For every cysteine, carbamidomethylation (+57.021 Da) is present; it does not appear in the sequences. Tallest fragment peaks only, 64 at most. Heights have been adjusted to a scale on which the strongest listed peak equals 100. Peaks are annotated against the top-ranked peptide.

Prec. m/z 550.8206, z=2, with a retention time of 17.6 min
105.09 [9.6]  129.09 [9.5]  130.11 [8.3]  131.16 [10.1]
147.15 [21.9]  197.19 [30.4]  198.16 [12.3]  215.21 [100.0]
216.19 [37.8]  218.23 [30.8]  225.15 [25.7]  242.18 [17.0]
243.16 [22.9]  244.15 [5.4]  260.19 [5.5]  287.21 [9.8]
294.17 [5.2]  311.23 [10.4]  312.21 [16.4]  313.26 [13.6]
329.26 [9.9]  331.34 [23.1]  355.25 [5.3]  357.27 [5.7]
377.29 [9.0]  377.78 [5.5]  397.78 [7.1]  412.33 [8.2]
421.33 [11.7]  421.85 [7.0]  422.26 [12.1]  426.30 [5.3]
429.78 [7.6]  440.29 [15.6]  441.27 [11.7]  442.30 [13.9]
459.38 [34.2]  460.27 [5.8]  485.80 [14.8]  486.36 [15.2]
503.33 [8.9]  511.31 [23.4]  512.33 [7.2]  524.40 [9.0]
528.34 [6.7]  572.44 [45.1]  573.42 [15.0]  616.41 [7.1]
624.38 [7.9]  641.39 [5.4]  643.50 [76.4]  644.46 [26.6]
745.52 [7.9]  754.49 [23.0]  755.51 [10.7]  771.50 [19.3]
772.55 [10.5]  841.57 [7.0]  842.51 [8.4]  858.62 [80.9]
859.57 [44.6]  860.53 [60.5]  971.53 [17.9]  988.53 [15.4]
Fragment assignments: 147.15 (y1 +K), 218.23 (y2 +A), 331.34 (y3 +I), 459.38 (y4 +Q), 572.44 (y5 +I), 643.50 (y6 +A), 771.50 (y7 +Q), 858.62 (y8 +S), 429.78 (y8 2+), 971.53 (y9 +L), 486.36 (y9 2+), 243.16 (b2 +EL), 129.09 (y1-H2O), 442.30 (y4-NH3), 754.49 (y7-NH3), 841.57 (y8-NH3), 225.15 (b2-H2O), 312.21 (b3-H2O), 440.29 (b4-H2O), 511.31 (b5-H2O), 624.38 (b6-H2O), 215.21 (a2), 460.27 (y4 isotope), 573.42 (y5 isotope), 644.46 (y6 isotope), 755.51 (y7-NH3 isotope), 772.55 (y7 isotope), 859.57 (y8 isotope)
Assignment: ELSQAIQIAK
Conf.: very high
PTMs: none
Chemical formula: C48H85N13O16
Calculated mass: 1099.6237 Da
Explained intensity: 64%
Backbone bonds with an ion: 9 of 9
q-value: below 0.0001
Protein: Tetratricopeptide TPR_2 repeat protein (Nmar_0681, A9A488)
Species: Nitrosopumilus maritimus
Measured neutral mass: 1099.627 Da
Stretches of unproven order: none

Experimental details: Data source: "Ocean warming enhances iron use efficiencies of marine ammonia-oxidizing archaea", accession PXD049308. In terms of species, the sample is from Nitrosopumilus maritimus SCM1. Proteolysis was carried out with trypsin. The instrument in this experiment was Orbitrap Fusion. MS2 resolution: low (0.5 m/z tolerance).